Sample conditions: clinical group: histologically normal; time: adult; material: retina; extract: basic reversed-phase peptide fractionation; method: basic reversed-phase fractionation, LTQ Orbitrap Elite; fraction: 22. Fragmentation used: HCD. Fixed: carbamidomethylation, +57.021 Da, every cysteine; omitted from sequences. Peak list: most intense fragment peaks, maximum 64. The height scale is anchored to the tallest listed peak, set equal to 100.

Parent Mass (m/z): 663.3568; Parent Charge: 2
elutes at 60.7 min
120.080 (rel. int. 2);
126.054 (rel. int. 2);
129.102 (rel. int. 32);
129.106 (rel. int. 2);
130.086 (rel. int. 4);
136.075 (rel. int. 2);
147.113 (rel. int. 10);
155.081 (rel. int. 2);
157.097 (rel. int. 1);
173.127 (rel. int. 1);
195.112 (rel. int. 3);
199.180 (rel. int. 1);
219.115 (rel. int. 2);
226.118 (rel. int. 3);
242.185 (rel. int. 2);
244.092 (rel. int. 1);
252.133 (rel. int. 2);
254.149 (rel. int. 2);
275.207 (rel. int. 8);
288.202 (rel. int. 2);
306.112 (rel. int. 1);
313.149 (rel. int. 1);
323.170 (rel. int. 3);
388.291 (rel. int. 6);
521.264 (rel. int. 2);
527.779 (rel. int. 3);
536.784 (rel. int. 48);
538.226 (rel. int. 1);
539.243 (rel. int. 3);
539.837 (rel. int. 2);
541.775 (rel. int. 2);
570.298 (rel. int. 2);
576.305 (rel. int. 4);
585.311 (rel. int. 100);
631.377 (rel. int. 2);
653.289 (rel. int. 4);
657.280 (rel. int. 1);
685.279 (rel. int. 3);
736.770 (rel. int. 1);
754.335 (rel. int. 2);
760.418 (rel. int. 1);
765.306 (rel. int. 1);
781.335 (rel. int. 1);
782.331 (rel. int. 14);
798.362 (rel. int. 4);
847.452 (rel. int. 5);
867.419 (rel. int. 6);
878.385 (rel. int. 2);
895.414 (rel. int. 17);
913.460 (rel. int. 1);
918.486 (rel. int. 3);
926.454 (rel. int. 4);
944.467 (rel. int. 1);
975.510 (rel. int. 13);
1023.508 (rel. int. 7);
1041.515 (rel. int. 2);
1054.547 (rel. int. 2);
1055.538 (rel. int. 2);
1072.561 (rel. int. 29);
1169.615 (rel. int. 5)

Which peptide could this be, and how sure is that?
GVPPGASENELKK [99%]

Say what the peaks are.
{"a(2)": 129.102, "y(1)-NH3": 130.086, "y(1)": 147.113, "internal-PG": 155.081, "b(2)": 157.097, "internal-PP": 195.112, "internal-PGA": 226.118, "internal-LK": 242.185, "internal-EN": 244.092, "internal-PPG": 252.133, "b(3)": 254.149, "y(2)": 275.207, "internal-PGAS": 313.149, "internal-PPGA": 323.170, "y(3)": 388.291, "y(10)-H2O++": 527.779, "y(10)++": 536.784, "internal-PPGASE": 539.243, "y(11)-H2O++": 576.305, "y(11)++": 585.311, "y(5)": 631.377, "y(6)": 760.418, "y(7)": 847.452, "y(8)": 918.486, "y(9)": 975.510, "y(10)-H2O": 1054.547, "y(10)-NH3": 1055.538, "y(10)": 1072.561, "y(11)": 1169.615}

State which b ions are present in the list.
b2 and b3.

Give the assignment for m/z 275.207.
That's y(2) at m/z 275.207, in other words the last 2 residues (KK), charge 1+.